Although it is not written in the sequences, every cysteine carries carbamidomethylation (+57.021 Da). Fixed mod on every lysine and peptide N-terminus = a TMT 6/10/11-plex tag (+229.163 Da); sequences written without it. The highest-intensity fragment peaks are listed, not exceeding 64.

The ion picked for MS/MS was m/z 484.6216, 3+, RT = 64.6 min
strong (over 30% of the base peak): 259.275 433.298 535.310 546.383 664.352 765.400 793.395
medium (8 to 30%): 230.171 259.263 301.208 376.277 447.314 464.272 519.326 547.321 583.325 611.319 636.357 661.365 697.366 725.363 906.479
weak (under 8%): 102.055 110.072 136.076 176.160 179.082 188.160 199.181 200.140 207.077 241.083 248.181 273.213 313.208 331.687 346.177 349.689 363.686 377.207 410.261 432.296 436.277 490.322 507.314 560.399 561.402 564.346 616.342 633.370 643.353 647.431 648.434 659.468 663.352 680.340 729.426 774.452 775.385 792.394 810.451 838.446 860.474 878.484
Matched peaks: y1 = 376.277 | y2 = 433.298 | y3 = 546.383 | y4 = 659.468 | b1 = 301.208 | b2 = 464.272 | b3 = 535.310 | b4 = 664.352 | b5 = 793.395 | b6 = 906.479 | b5-H2O = 775.385 | a1 = 273.213 | a2 = 436.277 | a3 = 507.314 | a4 = 636.357 | a5 = 765.400 | a6 = 878.484 | imm(E) = 102.055 | imm(Y) = 136.076 | whole tag = 230.171
Candidates, best first:
#1 AYAEELLGK [confident, 99%]
Formula: C61[13C]8H112N12[15N]2O19 | Monoisotopic mass: 1450.8437 Da | Mass error: -0.5 ppm | Intensity explained: 63% | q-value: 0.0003 | Protein: Succinate--CoA ligase [ADP-forming] subunit beta (sucC, P80886) | Location: 71-79 | Protein's organism: Bacillus subtilis

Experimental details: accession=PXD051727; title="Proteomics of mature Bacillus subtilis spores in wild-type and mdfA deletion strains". In terms of species, the sample is from Bacillus subtilis PY79. The sample: strain: PY79; material: mature spores; extract: high pH reversed-phase peptide fraction; fraction: 4. Peptides were generated by digestion with trypsin. Run on Orbitrap Fusion.